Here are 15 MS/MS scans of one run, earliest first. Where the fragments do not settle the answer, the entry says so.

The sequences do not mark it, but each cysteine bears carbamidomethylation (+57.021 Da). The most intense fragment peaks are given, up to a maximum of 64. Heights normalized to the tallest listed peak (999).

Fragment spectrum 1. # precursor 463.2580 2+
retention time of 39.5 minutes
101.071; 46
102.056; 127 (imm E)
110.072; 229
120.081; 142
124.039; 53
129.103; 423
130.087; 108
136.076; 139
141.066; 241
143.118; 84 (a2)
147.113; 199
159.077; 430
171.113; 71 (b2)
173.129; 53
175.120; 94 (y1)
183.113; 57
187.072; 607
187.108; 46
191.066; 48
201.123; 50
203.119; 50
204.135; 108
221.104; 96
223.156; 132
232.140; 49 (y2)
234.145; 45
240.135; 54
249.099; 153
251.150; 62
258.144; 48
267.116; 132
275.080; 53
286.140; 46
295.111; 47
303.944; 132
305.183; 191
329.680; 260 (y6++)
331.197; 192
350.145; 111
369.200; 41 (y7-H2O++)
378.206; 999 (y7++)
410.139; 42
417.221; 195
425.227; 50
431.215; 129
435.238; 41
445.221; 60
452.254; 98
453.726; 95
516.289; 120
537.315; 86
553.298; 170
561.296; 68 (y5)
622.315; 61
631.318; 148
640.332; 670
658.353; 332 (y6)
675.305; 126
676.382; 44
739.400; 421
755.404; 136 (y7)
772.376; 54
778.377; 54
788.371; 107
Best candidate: VAPPTVEGR
Chance of being right: 99%
Error: -1.5 ppm | Observed mass: 924.501 Da
Probable co-eluting peptide: GEVSTFTGK, 2+, precursor 463.24. Ions: y1 = 147.113; b2 = 187.072; y2 = 204.135; b3 = 286.140; y3 = 305.183; y4 = 452.254; y5 = 553.298; y6 = 640.332; y7 = 739.400

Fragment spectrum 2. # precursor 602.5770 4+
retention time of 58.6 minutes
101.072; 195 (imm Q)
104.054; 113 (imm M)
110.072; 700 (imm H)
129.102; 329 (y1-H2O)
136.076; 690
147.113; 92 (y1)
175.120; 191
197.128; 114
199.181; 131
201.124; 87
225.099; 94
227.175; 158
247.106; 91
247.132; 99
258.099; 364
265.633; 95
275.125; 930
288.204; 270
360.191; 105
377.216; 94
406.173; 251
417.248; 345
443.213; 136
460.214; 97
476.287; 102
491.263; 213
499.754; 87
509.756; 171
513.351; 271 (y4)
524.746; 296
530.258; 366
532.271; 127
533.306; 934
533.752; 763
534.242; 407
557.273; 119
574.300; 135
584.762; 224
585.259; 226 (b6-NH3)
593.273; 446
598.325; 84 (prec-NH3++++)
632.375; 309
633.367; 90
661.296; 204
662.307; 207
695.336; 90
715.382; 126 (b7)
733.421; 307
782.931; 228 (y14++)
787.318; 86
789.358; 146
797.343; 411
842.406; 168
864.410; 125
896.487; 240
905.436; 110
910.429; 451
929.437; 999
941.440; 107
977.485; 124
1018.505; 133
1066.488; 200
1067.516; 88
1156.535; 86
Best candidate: KAAMEALQSQALHATSQQPLRK
Chance of being right: 60%
Could also be: something else, probability 40%
Observed mass: 2406.279 Da

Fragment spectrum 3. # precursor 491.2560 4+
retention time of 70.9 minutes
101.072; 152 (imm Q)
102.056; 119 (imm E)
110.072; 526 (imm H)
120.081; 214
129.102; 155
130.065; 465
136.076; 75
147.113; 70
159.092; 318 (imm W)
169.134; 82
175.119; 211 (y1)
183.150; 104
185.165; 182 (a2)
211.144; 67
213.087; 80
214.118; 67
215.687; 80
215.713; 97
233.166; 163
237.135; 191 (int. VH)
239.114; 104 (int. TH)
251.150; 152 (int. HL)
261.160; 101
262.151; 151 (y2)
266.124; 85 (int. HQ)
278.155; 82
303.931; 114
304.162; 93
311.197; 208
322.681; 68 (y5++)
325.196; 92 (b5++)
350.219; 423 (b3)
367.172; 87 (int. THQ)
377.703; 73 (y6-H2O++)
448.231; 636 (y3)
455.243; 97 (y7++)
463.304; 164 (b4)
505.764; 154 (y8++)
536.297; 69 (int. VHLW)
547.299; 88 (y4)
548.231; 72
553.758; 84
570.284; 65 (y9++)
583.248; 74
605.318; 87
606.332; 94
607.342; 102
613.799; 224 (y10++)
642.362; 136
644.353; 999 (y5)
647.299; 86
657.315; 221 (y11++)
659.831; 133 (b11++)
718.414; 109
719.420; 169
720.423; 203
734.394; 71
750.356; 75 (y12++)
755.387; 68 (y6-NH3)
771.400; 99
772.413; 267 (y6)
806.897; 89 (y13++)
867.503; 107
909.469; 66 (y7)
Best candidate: LVHLWSSETHQPVWSR
Chance of being right: 99%
Error: +2.1 ppm | Observed mass: 1960.995 Da

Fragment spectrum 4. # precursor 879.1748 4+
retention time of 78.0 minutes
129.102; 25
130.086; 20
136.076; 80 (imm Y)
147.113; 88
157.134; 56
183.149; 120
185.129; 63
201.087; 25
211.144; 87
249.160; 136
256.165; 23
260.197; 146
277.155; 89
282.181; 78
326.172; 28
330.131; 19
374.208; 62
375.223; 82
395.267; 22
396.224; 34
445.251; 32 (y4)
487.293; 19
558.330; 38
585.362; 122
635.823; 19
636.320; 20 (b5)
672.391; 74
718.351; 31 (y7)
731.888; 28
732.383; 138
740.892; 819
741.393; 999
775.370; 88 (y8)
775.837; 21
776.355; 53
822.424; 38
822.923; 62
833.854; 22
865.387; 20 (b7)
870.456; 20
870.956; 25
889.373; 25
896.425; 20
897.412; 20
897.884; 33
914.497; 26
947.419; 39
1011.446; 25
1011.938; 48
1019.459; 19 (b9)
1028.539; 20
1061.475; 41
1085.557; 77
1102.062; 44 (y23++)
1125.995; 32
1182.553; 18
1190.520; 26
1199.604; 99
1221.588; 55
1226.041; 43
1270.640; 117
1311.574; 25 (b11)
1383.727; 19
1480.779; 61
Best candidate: KCFSIDNPGYEPEVVAVHPGGDTVAVGGTDGNVR
Chance of being right: 60%
Could also be: something else, probability 40%
Observed mass: 3512.670 Da
Probable co-eluting peptide: LYPIANGNNQSPIDIK, 2+, precursor 878.97. Ions: y1 = 147.113; y2 = 260.197; b2 = 277.155; b3 = 374.208; y3 = 375.223; b4 = 487.293; b5 = 558.330; y5 = 585.362; y6 = 672.391; y8 = 914.497; y9 = 1028.539; y10 = 1085.557; y11 = 1199.604; y12 = 1270.640; y13 = 1383.727; y14 = 1480.779

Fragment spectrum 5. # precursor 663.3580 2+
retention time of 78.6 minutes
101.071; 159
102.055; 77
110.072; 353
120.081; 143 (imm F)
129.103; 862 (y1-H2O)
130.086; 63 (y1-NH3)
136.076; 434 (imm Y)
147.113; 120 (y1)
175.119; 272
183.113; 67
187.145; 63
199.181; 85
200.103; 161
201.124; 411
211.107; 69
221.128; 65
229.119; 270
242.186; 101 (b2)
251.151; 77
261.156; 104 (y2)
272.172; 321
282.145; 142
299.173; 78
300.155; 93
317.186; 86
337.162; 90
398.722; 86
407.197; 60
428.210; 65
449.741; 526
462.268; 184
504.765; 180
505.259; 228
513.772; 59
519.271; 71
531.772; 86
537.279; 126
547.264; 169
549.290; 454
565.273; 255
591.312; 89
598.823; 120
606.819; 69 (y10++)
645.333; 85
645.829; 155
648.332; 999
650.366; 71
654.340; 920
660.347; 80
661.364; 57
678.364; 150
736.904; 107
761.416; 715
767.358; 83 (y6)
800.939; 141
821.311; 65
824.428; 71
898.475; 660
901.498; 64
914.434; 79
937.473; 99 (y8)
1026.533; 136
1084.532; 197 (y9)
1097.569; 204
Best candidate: LKFGIYDIDNK
Chance of being right: 90%
Error: -0.9 ppm | Observed mass: 1324.701 Da

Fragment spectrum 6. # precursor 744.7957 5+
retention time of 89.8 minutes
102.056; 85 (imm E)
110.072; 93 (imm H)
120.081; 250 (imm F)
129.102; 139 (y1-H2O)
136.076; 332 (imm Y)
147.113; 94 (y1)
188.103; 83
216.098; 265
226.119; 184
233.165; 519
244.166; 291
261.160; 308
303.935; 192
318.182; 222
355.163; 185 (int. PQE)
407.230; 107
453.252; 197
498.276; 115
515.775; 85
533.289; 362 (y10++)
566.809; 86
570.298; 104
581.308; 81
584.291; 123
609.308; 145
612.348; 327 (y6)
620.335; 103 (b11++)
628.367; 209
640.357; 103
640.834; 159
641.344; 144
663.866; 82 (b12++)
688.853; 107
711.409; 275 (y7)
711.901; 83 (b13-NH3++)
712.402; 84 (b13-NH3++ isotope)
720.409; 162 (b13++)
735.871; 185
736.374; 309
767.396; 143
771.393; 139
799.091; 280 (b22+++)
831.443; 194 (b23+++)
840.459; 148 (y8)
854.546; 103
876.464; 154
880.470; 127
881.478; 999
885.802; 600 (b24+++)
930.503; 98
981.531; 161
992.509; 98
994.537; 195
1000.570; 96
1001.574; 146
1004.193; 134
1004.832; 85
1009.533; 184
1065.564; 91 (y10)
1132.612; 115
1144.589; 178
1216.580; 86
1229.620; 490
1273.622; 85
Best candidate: RSEVVILFSAHSLPMSVVNRGDPYPQEVGATVHK
Chance of being right: 90%
Error: +4.5 ppm | Observed mass: 3718.942 Da
Probable co-eluting peptide: LFGYQPTIYYPK, 2+, precursor 745.39. Ions: y2 = 244.166; b2 = 261.160; b3 = 318.182; y3 = 407.230; y4 = 570.298; b5 = 609.308; y7 = 881.478; y8 = 1009.533; y10 = 1229.620

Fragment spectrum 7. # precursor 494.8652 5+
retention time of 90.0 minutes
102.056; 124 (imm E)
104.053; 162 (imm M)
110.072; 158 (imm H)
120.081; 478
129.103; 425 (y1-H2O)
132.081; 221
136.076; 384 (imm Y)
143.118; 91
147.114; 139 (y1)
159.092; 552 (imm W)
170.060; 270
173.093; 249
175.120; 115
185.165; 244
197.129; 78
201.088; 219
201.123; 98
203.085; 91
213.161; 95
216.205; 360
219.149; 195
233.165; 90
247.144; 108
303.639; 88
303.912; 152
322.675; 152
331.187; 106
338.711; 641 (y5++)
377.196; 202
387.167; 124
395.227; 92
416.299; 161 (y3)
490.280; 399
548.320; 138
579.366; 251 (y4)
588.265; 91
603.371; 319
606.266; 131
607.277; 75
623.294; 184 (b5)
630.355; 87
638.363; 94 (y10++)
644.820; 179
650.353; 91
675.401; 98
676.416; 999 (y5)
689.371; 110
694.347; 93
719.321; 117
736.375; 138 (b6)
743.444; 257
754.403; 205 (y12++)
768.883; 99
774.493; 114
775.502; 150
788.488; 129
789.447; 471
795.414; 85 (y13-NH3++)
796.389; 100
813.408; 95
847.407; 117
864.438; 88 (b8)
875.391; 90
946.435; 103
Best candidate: WAHLDIAGVMTNKDEIPYLRK
Chance of being right: 90%
Error: +2.3 ppm | Observed mass: 2469.290 Da

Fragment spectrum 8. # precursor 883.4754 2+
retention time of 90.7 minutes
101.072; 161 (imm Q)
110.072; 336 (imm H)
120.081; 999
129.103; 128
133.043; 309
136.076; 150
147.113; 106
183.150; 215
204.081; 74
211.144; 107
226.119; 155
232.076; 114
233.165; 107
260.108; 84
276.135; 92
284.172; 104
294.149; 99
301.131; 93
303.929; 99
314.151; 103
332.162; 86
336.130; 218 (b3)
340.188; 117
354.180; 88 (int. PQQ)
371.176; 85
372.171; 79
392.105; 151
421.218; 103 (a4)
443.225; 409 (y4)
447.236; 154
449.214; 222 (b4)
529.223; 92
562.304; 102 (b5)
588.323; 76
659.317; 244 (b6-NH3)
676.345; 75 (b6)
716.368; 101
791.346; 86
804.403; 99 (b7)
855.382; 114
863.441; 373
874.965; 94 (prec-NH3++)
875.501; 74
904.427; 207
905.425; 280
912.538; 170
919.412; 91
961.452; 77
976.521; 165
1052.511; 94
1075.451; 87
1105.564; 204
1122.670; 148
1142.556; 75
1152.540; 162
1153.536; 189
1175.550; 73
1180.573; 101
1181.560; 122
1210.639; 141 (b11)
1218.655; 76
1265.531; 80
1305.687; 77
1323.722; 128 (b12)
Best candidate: (pyro)-QSHILNQVGIHIPQQA
Chance of being right: 90%
Error: +5.2 ppm | Observed mass: 1764.936 Da
Probable co-eluting peptide: DDTESLEIFQNEVAR, 2+, precursor 883.42. Ions: y6 = 716.368; y7 = 863.441; y8 = 976.521; y9 = 1105.564; y10 = 1218.655; y11 = 1305.687

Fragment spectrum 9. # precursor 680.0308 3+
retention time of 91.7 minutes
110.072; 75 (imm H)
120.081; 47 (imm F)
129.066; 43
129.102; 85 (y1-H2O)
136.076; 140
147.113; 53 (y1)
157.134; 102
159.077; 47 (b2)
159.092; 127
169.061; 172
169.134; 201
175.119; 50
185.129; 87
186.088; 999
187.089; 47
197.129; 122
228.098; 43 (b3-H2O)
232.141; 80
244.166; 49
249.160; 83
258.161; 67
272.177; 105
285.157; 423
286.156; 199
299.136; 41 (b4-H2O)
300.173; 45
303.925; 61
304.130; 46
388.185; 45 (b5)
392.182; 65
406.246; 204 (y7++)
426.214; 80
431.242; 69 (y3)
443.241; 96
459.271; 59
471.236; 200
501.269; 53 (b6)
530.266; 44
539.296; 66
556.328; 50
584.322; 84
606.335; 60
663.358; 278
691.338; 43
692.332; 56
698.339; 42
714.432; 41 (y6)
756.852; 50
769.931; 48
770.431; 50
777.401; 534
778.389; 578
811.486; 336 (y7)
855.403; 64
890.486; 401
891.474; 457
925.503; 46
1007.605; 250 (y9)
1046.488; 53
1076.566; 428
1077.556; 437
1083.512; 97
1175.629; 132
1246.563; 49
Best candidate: ASSAALSCSPVPVPAIVHFK
Chance of being right: 90%
Error: -0.6 ppm | Observed mass: 2037.071 Da
Probable co-eluting peptide: GQVWINGFNLGR, 2+, precursor 680.86. Ions: y1 = 175.119; b2 = 186.088; y2 = 232.141; b3 = 285.157; y4 = 459.271; b4 = 471.236; b5 = 584.322; y5 = 606.335; y6 = 663.358; y7 = 777.401; y8 = 890.486; y9 = 1076.566; y10 = 1175.629

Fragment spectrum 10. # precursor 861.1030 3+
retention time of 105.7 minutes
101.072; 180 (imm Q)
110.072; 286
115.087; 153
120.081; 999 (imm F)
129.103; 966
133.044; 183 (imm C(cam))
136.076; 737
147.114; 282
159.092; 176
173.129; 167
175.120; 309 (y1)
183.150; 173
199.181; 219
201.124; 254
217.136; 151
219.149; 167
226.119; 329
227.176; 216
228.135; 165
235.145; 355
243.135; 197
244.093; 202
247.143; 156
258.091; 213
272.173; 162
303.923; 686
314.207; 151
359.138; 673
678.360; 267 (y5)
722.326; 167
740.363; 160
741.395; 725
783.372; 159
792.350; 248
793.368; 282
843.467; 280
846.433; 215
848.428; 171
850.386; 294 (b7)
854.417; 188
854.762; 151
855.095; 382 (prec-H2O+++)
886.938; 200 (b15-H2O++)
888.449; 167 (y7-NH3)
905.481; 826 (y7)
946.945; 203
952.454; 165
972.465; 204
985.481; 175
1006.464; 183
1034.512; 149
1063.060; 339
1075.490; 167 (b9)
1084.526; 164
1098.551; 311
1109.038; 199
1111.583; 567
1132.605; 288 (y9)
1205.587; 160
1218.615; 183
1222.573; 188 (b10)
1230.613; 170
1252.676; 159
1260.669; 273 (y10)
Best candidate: KMVTTECPQFVQNINIENLFR
Chance of being right: 90%
Error: +1.7 ppm | Observed mass: 2580.287 Da

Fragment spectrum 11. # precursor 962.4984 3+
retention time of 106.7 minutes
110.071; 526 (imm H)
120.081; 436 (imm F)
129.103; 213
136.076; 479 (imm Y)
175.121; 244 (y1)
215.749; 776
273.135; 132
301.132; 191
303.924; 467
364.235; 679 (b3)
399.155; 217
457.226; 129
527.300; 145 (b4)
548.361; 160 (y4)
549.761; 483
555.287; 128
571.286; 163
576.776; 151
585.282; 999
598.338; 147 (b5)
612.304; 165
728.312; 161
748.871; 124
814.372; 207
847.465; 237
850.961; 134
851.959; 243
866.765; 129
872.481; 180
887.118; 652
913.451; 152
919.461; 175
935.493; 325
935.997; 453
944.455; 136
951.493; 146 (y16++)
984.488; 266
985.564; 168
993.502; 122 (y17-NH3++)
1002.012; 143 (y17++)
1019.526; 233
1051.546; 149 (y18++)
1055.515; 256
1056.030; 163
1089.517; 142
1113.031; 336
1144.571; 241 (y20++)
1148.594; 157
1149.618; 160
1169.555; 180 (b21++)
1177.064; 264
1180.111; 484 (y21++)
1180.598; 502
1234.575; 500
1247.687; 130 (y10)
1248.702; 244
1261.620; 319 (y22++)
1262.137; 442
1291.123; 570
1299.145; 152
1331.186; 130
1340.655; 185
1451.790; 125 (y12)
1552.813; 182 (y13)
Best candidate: LLHYAGEVTYSVTGFLDKNNDLLFR
Chance of being right: 90%
Error: -0.9 ppm | Observed mass: 2884.473 Da

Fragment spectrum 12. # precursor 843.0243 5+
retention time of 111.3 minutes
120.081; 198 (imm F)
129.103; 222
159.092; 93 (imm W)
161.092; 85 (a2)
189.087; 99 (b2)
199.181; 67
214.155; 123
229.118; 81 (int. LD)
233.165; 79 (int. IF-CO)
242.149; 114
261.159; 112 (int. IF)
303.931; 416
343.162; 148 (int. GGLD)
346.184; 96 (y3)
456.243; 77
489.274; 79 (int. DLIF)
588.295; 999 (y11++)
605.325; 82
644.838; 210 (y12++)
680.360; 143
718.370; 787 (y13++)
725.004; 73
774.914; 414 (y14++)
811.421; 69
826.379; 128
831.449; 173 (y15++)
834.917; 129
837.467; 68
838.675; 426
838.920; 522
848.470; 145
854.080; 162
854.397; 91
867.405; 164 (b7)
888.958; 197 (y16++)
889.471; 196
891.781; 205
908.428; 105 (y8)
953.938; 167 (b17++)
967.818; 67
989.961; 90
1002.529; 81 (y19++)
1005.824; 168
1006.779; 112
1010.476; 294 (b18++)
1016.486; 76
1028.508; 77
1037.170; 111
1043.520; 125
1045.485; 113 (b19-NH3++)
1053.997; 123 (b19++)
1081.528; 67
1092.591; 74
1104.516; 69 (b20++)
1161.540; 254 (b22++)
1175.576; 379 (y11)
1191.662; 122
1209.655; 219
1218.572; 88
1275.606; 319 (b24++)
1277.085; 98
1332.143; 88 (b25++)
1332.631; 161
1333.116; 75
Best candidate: TSWNIHQPGEGDVREEALSTGGLDLIFLPGLGFDKDGNR
Chance of being right: 90%
Error: +3.1 ppm | Observed mass: 4210.085 Da

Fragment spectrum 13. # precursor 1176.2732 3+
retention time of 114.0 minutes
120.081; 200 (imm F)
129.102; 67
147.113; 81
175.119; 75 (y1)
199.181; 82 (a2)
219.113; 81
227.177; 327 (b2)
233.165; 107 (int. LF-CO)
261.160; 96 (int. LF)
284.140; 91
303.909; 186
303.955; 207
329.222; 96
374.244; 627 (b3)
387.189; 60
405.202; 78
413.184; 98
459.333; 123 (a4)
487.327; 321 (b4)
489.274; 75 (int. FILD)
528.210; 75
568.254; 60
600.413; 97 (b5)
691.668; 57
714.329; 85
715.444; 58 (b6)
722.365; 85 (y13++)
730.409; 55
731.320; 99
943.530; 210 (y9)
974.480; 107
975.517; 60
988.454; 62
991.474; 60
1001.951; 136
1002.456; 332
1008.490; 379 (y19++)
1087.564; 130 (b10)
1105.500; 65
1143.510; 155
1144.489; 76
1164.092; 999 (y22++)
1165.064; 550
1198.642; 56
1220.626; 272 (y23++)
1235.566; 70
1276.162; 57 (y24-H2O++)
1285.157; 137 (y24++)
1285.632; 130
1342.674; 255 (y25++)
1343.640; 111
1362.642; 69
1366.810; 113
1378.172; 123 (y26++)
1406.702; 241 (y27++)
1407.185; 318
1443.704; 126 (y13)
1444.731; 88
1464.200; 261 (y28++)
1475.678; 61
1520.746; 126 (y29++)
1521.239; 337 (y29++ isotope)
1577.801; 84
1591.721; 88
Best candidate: LLFILDGADELPTLPSSEATPCKDPLEATSGLR
Chance of being right: 90%
Error: +1.8 ppm | Observed mass: 3525.798 Da

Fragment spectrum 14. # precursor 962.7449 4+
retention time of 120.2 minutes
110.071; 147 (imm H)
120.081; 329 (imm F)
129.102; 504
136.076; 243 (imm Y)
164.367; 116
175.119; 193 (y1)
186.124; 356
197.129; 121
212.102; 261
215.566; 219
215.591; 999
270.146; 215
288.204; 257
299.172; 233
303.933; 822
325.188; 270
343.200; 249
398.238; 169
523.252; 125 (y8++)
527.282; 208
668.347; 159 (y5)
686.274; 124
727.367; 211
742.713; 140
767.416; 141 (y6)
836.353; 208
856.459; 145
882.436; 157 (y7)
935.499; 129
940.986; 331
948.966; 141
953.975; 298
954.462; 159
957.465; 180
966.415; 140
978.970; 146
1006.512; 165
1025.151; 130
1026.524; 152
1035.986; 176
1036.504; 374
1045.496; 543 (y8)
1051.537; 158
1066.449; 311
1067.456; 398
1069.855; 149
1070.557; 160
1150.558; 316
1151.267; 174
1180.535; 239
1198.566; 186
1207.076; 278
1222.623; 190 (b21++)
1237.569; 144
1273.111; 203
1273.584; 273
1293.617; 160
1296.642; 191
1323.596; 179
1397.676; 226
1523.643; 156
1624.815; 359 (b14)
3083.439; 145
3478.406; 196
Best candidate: LYSEFLGKQPWFAGNKVTYVDFLVYDVLDQHR
Chance of being right: 60%
Could also be: something else, probability 40%
Observed mass: 3846.950 Da

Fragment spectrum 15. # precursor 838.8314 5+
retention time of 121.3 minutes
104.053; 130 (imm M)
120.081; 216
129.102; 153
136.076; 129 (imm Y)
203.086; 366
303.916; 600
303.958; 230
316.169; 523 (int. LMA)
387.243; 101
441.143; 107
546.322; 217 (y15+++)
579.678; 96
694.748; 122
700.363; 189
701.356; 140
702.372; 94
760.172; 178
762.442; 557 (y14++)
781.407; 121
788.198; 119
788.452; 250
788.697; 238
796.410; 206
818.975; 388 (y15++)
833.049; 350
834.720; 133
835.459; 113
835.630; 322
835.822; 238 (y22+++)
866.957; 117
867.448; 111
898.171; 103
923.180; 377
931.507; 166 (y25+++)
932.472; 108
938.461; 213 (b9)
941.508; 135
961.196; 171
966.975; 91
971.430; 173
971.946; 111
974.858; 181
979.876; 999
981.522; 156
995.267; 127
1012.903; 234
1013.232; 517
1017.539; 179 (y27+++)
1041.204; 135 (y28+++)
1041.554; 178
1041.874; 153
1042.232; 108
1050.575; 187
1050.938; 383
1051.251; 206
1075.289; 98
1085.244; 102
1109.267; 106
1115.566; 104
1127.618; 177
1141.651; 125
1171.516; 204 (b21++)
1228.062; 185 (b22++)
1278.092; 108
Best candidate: NVAHNSLMAMAEETGEHLYWGLVLGSQDKVVLRPTAPR
Chance of being right: 60%
Could also be: something else, probability 40%
Observed mass: 4189.121 Da

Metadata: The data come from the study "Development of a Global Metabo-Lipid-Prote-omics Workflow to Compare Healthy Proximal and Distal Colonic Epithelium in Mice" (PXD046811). The sample is from Mus musculus. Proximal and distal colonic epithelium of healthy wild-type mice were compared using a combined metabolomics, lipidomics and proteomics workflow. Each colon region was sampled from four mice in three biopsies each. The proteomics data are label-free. Sample conditions: genotype: wild type; health: healthy. Proteolysis was carried out with trypsin. How were the spectra acquired? On Q Exactive HF-X, using HCD.